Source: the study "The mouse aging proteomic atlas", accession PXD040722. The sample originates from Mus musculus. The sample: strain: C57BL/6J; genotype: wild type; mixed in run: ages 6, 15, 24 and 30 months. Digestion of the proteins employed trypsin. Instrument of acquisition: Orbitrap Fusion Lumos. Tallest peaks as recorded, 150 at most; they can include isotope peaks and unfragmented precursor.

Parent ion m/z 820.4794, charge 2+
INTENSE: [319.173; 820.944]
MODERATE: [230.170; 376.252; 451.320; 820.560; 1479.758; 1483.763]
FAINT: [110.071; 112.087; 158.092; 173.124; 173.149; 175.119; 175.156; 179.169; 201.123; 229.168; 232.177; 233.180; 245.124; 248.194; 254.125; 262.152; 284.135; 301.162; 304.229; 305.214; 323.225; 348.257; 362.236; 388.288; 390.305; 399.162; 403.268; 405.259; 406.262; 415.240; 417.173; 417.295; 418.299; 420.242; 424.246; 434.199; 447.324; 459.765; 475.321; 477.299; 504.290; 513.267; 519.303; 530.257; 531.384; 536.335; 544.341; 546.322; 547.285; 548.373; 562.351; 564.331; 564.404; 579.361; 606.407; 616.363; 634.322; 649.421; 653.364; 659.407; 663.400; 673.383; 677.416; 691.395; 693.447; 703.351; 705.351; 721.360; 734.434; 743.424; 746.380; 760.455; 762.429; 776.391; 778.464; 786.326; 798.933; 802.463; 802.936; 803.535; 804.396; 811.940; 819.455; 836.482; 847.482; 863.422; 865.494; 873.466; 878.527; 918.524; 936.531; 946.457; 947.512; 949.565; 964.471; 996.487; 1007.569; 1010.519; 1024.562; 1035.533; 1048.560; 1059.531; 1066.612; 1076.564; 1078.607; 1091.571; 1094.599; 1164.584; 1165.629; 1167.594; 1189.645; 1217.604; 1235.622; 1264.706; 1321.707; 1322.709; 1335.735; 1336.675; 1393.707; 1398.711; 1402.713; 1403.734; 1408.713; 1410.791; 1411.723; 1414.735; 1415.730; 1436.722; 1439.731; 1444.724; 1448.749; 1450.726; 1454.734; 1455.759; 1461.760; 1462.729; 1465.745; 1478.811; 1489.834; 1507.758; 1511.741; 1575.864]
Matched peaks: y1 (451.320) | b1 (376.252) | y2 (564.404) | intact tag (305.214) | b2 (475.321) | b8 (1076.564) | b4 (691.395) | b9 (1189.645) | b3 (562.351) | y8 (1165.629) | b7 (947.512) | a1 (348.257) | y5 (878.527) | b5 (762.429) | y6 (949.565) | y9 (1264.706) | y3 (693.447) | y7 (1078.607) | a2 (447.324) | a4 (663.400) | a5 (734.434) | b8-NH3 (1059.531) | b3-H2O (544.341) | b4-H2O (673.383) | a8 (1048.560)
Interpretation: [+304.2071]-AVSEAGQELK[+304.2071] - confident, 99%
Mods: a TMTpro tag on the N-terminus and a TMTpro tag on K10; Monoisotopic mass: 1638.9438 Da; Share of listed intensity explained: 20%; Bond coverage: 8 of 9; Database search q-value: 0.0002; Order not fixed by the main ion series: G6-Q7